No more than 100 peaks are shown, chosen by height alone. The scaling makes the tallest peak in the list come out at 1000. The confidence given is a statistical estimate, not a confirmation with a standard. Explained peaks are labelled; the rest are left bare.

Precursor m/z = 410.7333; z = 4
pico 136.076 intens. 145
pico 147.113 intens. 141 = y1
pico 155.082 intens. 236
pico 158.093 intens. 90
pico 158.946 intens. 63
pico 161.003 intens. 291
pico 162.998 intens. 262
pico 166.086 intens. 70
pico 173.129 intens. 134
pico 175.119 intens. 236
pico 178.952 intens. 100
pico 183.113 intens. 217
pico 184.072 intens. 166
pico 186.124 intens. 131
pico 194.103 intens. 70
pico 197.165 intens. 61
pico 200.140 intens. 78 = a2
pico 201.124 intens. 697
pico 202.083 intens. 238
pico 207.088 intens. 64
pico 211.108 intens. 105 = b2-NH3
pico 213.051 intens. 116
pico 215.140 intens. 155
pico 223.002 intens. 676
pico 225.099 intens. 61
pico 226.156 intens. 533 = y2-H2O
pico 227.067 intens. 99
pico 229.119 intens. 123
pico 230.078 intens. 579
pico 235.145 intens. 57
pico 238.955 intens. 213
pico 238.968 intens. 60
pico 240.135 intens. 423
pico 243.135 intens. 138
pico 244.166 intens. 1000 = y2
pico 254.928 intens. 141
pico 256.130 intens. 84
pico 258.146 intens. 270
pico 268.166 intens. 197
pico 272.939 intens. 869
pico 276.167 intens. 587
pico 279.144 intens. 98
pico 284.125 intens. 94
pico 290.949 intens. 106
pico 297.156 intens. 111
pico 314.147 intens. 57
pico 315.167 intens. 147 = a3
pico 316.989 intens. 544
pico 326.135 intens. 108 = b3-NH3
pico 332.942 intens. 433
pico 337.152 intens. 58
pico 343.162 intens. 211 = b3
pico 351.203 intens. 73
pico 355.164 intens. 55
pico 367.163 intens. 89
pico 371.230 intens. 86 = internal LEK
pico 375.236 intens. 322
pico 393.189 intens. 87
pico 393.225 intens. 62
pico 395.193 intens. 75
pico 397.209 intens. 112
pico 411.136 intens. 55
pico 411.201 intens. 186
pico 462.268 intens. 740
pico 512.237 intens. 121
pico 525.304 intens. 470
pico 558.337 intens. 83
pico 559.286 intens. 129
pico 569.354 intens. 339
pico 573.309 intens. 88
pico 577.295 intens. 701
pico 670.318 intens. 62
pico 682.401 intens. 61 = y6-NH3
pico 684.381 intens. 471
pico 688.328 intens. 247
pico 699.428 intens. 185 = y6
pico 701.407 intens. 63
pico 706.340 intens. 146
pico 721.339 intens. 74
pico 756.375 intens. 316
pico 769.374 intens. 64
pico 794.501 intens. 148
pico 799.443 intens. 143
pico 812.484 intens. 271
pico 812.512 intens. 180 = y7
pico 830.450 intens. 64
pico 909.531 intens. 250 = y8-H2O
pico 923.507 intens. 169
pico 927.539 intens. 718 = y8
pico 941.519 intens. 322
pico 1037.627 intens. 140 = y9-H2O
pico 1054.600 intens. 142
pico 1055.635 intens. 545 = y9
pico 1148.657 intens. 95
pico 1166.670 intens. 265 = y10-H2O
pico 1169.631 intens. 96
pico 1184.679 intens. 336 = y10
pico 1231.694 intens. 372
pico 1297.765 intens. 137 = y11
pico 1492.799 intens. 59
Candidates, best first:
  LNDLEKDINRGKPK (prob. 0.99)
Precursor mass error: -0.7 ppm
Matched intensity: 24%
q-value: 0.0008
Specificity: one end was not made by the enzyme
Order not fixed by the main ion series: L1-D3, N9-K12

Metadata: The material is from Caenorhabditis elegans. Experimental condition: strain: syp-4::ha(ie29); gfp::cosa-1(meIs8); genotype: HA-tagged SYP-4, GFP-tagged COSA-1; material: meiotic nuclei from germline; time: young adult (48 hours after L1); medium: peptone-enriched nematode growth medium with E. coli OP50; treatment: bait: anti-HA antibody (SYP-4::HA); extract: anti-HA immunoprecipitation, in-gel digestion. The enzyme used for digestion was chymotrypsin.